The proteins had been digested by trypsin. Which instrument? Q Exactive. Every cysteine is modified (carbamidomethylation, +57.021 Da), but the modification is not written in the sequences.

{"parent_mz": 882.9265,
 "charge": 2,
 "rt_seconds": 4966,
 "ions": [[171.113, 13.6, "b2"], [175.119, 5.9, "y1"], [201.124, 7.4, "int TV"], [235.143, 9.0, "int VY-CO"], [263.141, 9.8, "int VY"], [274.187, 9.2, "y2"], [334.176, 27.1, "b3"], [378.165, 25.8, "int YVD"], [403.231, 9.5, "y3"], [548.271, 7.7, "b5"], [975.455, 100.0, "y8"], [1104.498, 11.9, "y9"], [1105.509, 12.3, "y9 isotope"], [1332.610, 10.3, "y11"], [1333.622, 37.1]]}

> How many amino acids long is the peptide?
Number of residues: 15.

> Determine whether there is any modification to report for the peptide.
Negative.

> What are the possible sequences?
{"AVYVDLEPTVCDEVR": 0.99}